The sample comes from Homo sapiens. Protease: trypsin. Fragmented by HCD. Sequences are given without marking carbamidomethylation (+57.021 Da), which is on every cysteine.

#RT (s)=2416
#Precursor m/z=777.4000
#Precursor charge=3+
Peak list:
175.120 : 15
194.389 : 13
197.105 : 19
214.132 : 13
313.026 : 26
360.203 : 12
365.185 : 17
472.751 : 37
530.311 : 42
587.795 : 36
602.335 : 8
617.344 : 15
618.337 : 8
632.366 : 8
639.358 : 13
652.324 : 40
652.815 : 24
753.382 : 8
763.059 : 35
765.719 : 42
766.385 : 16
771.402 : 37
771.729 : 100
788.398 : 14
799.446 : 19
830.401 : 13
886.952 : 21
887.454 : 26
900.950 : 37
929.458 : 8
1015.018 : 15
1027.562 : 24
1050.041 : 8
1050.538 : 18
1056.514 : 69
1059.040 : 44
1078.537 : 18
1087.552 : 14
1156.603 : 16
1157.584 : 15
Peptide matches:
1. GRSGSLLQVEETEREEGLGAGR | high
PTMs: none | Chemical formula: C94H160N32O37 | Backbone bonds with an ion: 13 of 21
Matched peaks: prec-NH3 3+ at 771.729, y10-NH3 at 1056.514, y20 2+ at 1059.040, y6 at 530.311, y12 2+ at 652.324, y9 2+ at 472.751, b16 2+ at 900.950, prec-H2O 3+ at 771.402, y11 2+ at 587.795, y16 2+ isotope at 887.454, b10 at 1027.562, y16 2+ at 886.952, b2-NH3 at 197.105, b8 at 799.446, y20-NH3 2+ at 1050.538, b21 2+ at 1078.537, y14 2+ at 766.385, b11 at 1156.603, y1 at 175.120, y11-NH3 at 1157.584, y8 at 788.398, b2 at 214.132, y15 2+ at 830.401, y4 at 360.203, b17 2+ at 929.458, b20 2+ at 1050.041